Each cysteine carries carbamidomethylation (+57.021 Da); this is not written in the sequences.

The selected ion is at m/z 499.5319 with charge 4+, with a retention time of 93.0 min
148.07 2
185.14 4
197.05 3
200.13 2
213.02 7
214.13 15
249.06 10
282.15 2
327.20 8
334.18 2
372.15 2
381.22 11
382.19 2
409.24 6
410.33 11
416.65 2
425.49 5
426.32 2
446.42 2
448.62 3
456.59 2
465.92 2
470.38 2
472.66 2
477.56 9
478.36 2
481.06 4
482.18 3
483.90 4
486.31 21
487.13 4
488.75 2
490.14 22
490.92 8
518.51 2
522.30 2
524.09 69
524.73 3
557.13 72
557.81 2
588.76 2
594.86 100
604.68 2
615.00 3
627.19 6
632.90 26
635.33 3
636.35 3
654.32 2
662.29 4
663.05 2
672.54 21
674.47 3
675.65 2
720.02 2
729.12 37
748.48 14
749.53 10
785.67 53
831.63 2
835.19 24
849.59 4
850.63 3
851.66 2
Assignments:
b2-NH3: 197.05
b2: 214.13
b3: 327.20
b4-NH3: 409.24
y10^3: 410.33
y12^3: 486.31
y13^3: 524.09
y14^3 or y9^2: 557.13
y15^3: 594.86
y10^2: 615.00
y16^3: 632.90
y11^2: 672.54
y12^2: 729.12
y13^2: 785.67
y14^2: 835.19
Best match: VNIVIIDDHQLFREGVK
Assignment confidence: confident
PTMs: none
Chemical formula: C90H147N25O26
Mass error: +1.8 ppm
Explained intensity: 70%
Cleavages seen: 7 of 16
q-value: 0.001
Taxon: Bacillus subtilis
Precursor neutral mass: 1994.098 Da
Order not shown by the fragments: D8-K17

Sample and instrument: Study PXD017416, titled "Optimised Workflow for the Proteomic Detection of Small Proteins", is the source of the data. Sample species: Bacillus subtilis subsp. subtilis str. 168. The sample: strain: 168 trp+; material: cells; extract: Lys-C digest; method: LTQ Orbitrap Elite, CID. Tandem mass spectra were obtained by CID. Expect fragment mass errors of up to 0.5 m/z.